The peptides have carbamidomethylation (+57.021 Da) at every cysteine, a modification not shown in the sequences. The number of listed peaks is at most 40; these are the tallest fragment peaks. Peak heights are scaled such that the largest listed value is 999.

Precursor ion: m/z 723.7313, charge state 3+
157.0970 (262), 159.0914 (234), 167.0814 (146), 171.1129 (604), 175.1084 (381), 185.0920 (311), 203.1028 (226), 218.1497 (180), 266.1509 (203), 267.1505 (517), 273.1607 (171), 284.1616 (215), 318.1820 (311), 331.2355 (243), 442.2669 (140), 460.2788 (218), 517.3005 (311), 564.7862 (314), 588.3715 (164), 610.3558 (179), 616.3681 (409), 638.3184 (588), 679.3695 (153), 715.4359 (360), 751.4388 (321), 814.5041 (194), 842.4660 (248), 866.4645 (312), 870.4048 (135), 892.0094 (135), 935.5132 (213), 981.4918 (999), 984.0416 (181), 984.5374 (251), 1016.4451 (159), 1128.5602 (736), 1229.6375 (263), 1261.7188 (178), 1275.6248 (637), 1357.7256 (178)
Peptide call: TTPSVVNIKDNGEVVVGEIAK
How sure: 99%
PTMs: none | Elemental formula: C94H161N25O33 | Precursor error: +1.5 ppm | Bonds covered: 13 of 20 | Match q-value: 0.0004 | Species: Fusobacterium nucleatum | Precursor neutral mass: 2168.172 Da | Order not fixed by the main ion series: V6-I8, D10-E13, A20-K21
Peak assignments: 218.1497 -> y2 +AK, 331.2355 -> y3 +I, 460.2788 -> y4 +E, 517.3005 -> y5 +G, 616.3681 -> y6 +V, 715.4359 -> y7 +V, 814.5041 -> y8 +V, 1229.6375 -> y12, 1357.7256 -> y13 +K, 679.3695 -> y13 2+, 842.4660 -> y16 2+ +VNI, 892.0094 -> y17 2+ +V, 935.5132 -> y18 2+ +S, 984.0416 -> y19 2+ +P, 203.1028 -> b2 +TT, 442.2669 -> y4-H2O, 185.0920 -> b2-H2O, 175.1084 -> a2, 266.1509 -> internal-PSV-H2O, 284.1616 -> internal-PSV, 610.3558 -> internal-PSVVNI, 984.5374 -> y19 2+ isotope

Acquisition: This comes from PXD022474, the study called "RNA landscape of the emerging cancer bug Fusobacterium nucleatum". Organism of origin: Fusobacterium nucleatum subsp. nucleatum ATCC 23726. Conditions of this sample: strain: ATCC 23726. The protein sample was treated with trypsin for digestion. Instrument used: Orbitrap Fusion. Fragmentation used: HCD.